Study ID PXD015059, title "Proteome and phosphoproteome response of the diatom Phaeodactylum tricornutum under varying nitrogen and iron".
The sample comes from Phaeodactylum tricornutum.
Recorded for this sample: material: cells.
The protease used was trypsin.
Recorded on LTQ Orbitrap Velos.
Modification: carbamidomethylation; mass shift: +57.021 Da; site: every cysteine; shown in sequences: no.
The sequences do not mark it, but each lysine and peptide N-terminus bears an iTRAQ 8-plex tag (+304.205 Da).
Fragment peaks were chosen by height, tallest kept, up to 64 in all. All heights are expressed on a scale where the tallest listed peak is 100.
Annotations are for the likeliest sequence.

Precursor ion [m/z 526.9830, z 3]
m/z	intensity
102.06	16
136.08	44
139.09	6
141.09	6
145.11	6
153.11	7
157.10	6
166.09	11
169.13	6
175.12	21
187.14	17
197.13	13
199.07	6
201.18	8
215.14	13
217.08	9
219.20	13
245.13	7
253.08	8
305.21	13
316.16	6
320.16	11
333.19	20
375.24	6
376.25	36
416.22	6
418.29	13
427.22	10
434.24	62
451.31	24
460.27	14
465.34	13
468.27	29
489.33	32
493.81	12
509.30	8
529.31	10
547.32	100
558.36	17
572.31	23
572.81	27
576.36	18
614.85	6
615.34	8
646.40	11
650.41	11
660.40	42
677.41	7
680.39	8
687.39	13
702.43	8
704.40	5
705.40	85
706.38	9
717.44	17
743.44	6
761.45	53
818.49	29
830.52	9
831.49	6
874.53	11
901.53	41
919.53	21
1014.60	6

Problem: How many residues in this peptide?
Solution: Residue count: 12.

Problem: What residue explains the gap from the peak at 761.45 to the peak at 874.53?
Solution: Taking the difference yields 113.08, in agreement with leucine or isoleucine (L/I), residue mass 113.08.

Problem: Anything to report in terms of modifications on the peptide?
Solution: No modifications to list.

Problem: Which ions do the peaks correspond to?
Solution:
| m/z | ion |
|---|---|
| 547.32 | y5 |
| 705.40 | b4 |
| 434.24 | y4 |
| 761.45 | y7 |
| 660.40 | y6 |
| 901.53 | b6-H2O |
| 376.25 | b1 |
| 489.33 | b2 |
| 818.49 | b5 |
| 175.12 | y1 |
| 919.53 | b6 |
| 333.19 | y3 |
| 576.36 | b3 |
| 558.36 | b3-H2O |
| 187.14 | internal LT-CO |
| 102.06 | E immonium |
| 305.21 | tag ion |
| 197.13 | internal LT-H2O |
| 687.39 | b4-H2O |
| 215.14 | internal LT |
| 874.53 | y8 |
| 529.31 | y5-H2O |
| 217.08 | internal SE |
| 677.41 | a4 |
| 245.13 | y2-NH3 |
| 743.44 | y7-H2O |
| 316.16 | y3-NH3 |
| 199.07 | internal SE-H2O |
| 1014.60 | b7-H2O |
| 416.22 | y4-H2O |

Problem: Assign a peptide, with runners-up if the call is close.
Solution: ALSELTILTASR - 0.99

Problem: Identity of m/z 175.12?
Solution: The signal at m/z 175.12 corresponds to y1, namely the last residue (R), charge 1+.